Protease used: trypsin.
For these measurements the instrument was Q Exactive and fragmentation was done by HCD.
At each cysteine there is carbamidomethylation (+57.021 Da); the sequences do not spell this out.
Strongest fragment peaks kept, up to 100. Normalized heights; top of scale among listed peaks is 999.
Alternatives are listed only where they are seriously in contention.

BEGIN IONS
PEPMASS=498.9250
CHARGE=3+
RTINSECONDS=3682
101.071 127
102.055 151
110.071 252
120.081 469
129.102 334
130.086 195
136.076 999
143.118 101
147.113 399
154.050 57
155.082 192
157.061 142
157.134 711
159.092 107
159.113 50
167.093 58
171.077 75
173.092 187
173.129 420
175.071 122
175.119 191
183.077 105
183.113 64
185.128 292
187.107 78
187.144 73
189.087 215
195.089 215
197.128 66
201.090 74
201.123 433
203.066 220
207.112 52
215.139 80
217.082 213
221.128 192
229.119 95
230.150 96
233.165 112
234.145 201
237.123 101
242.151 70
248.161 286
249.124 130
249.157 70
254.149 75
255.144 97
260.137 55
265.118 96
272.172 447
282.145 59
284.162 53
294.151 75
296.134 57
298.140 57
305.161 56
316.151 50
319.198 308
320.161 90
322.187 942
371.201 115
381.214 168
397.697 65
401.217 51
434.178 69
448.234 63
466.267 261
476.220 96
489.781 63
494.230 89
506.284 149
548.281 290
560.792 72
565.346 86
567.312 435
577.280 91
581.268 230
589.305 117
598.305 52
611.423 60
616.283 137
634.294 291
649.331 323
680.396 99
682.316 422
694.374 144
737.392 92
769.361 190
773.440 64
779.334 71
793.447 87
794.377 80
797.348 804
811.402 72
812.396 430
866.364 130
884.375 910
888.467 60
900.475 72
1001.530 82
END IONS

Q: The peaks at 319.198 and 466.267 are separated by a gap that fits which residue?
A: The residue matching the gap of 147.069 is phenylalanine (F), residue mass 147.068.

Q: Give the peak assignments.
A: y1 +K (147.113); y2 +T (248.161); y3 +A (319.198); y4 +F (466.267); y5 +T (567.312); y5++ (284.162); y6 +L (680.396); y8 +GY (900.475); y9 +T (1001.530); y11++ +GH (598.305); b2 +EA (201.090); b5 +VGH (494.230); b6++ +T (298.140); y1-H2O (129.102); y1-NH3 (130.086); y2-H2O (230.150); y10-H2O++ (560.792); y11-H2O++ (589.305); b2-H2O (183.077); b3-H2O (282.145); b5-H2O (476.220); b6-H2O (577.280); b7-H2O (634.294); b8-H2O (797.348); a1 (102.055); a2 (173.092); int(GHT) (296.134); int(TFA) (320.161); imm. H (110.071); imm. F (120.081); imm. Y (136.076)

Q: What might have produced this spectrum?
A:
#1 EAVGHTGYLTFATK	99%

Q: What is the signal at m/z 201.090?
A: The peak at m/z 201.090 is the ion b2, which here means the first 2 residues (EA), charge 1+.

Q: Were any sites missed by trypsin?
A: No.